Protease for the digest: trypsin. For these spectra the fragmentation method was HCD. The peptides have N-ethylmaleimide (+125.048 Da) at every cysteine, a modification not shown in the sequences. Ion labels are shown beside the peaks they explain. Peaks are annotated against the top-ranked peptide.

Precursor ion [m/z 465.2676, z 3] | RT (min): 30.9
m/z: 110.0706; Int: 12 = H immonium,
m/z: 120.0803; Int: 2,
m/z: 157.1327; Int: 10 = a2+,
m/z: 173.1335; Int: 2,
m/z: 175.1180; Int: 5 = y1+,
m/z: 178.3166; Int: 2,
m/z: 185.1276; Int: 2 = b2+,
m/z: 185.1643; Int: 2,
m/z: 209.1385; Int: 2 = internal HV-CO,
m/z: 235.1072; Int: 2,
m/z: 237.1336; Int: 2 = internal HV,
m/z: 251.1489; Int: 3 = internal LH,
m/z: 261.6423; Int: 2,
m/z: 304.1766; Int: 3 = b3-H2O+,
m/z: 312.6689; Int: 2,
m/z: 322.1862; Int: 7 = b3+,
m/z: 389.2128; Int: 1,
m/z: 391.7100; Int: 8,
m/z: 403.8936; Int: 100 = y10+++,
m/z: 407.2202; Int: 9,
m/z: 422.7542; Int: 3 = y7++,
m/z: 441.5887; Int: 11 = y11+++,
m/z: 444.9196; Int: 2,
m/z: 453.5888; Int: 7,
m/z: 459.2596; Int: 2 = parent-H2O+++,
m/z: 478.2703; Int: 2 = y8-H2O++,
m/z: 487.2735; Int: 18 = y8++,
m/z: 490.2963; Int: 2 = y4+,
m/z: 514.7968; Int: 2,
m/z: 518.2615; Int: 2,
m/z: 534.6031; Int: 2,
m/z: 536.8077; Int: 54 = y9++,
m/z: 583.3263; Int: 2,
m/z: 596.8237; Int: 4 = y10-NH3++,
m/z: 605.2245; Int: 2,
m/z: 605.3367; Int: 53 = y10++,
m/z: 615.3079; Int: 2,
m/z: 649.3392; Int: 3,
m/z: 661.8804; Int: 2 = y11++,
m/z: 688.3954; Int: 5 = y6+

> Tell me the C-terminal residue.
Arginine (R).

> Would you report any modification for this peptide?
No modification to report.

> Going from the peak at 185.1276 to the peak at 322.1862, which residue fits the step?
With a residue mass of 137.0589, histidine (H) matches the gap of 137.0586.

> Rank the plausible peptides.
- ALHVERPTTLTR | confident, 99%